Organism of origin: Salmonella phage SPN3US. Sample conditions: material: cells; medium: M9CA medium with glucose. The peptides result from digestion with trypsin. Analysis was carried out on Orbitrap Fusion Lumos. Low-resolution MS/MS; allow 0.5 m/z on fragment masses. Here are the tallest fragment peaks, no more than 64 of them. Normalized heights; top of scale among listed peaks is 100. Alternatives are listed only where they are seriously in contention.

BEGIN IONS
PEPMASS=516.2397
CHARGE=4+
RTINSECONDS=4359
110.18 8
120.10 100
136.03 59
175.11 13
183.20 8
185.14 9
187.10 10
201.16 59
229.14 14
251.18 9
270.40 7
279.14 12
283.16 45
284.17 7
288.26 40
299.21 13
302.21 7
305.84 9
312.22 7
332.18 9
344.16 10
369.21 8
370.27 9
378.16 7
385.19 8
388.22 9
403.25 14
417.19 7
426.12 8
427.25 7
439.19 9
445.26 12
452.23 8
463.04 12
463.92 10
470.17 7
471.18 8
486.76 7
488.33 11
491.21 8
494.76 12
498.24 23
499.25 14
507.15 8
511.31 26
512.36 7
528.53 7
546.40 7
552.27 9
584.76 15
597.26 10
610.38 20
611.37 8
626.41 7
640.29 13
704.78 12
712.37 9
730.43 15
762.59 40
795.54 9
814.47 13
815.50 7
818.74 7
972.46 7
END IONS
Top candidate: FYDIDEGHILM[Oxidation]DGHDLR, very high, 99%
Modifications: oxidation on M11
Monoisotopic mass: 2060.9262 Da
Backbone bonds with an ion: 11 of 16
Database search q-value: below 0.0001
Precursor neutral mass: 2060.930 Da
Residues whose order the peaks leave open: F1-Y2, G7-I9, L10-M11, G13-H14
Identified fragments: 175.11 = y1, 288.26 = y2, 403.25 = y3, 597.26 = y5, 299.21 = y5^2+, 712.37 = y6, 972.46 = y8, 486.76 = y8^2+, 640.29 = y11^2+, 704.78 = y12^2+, 762.59 = y13^2+, 584.76 = y15^3+, 426.12 = b3, 385.19 = y3-H2O, 283.16 = a2, 511.31 = a4, 110.18 = imm(H), 120.10 = imm(F), 136.03 = imm(Y)